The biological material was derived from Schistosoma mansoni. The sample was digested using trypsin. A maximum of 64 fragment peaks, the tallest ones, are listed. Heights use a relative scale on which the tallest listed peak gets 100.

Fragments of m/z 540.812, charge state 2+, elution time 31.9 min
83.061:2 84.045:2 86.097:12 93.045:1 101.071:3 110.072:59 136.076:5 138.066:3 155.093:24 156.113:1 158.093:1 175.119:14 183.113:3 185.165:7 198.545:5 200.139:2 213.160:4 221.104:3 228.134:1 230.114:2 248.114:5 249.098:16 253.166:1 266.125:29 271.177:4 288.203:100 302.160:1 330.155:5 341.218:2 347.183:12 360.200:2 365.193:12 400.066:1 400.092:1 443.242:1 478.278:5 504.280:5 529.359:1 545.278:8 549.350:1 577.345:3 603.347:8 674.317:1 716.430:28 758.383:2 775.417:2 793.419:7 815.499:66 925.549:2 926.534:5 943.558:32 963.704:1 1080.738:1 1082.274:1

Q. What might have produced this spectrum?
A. HQVLVTDIR, confident

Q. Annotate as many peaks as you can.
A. imm. Q-NH3 at 84.045; imm. L/I at 86.097; imm. Q at 101.071; imm. H at 110.072; y1-NH3 at 158.093; y1 at 175.119; internal-VL-CO at 185.165; internal-QV-CO at 200.139; internal-VL at 213.160; internal-QV at 228.134; b2-H2O at 248.114; b2-NH3 at 249.098; b2 at 266.125; y2-NH3 at 271.177; y2 at 288.203; internal-QVL at 341.218; b3-H2O at 347.183; b3 at 365.193; b4 at 478.278; y4 at 504.280; a5 at 549.350; b5 at 577.345; y5 at 603.347; y6 at 716.430; b7-H2O at 775.417; b7 at 793.419; y7 at 815.499; y8-H2O at 925.549; y8-NH3 at 926.534; y8 at 943.558

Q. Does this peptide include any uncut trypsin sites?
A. No, none.

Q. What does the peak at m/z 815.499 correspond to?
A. m/z 815.499 is identified as y7, representing the last 7 residues (VLVTDIR), charge 1+.

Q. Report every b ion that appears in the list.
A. b2, b3, b4, b5 and b7.